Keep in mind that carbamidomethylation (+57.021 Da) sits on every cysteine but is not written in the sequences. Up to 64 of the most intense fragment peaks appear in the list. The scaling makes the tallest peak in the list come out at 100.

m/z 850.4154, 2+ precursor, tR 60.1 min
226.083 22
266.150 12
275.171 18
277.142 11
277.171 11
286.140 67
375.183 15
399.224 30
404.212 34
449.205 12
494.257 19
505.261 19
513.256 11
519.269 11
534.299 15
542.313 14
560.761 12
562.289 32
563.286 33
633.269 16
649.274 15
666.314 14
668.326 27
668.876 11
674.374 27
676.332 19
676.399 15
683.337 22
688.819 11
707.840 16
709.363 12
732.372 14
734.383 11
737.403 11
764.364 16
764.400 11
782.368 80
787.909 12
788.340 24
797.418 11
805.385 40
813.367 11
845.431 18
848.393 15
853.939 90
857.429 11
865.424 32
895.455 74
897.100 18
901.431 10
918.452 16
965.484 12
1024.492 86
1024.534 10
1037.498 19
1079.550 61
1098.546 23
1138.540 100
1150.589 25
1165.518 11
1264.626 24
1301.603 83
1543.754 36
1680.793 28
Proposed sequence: GVELYNELNYTEAGK
Estimated probability: 99%
Modifications: none
Molecular formula: C75H114N18O27
Calculated monoisotopic mass: 1698.8101 Da
Error: +3.6 ppm
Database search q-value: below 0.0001
Organism: Flavobacterium johnsoniae
Precursor neutral mass: 1698.816 Da
Residues whose order the peaks leave open: G1-E3, A13-K15
Assigned peaks:
226.083 22 ?
266.150 12 ?
275.171 18 y3
277.142 11 ?
277.171 11 ?
286.140 67 b3
375.183 15 ?
399.224 30 b4
404.212 34 y4
449.205 12 ?
494.257 19 ?
505.261 19 y5
513.256 11 ?
519.269 11 ?
534.299 15 ?
542.313 14 ?
560.761 12 y10-H2O++
562.289 32 b5
563.286 33 ?
633.269 16 ?
649.274 15 ?
666.314 14 ?
668.326 27 y6
668.876 11 ?
674.374 27 ?
676.332 19 b6
676.399 15 ?
683.337 22 ?
688.819 11 ?
707.840 16 y12++
709.363 12 ?
732.372 14 ?
734.383 11 ?
737.403 11 ?
764.364 16 y7-H2O
764.400 11 ?
782.368 80 y7
787.909 12 ?
788.340 24 b7-NH3
797.418 11 ?
805.385 40 b7
813.367 11 ?
845.431 18 ?
848.393 15 ?
853.939 90 ?
857.429 11 ?
865.424 32 ?
895.455 74 y8
897.100 18 ?
901.431 10 b8-NH3
918.452 16 b8
965.484 12 ?
1024.492 86 y9
1024.534 10 ?
1037.498 19 ?
1079.550 61 ?
1098.546 23 ?
1138.540 100 y10
1150.589 25 ?
1165.518 11 ?
1264.626 24 ?
1301.603 83 y11
1543.754 36 ?
1680.793 28 ?

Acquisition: The analysed material came from Flavobacterium johnsoniae. Conditions of this sample: medium: CYE medium. Digestion was done with trypsin. Instrument for these spectra: timsTOF Pro.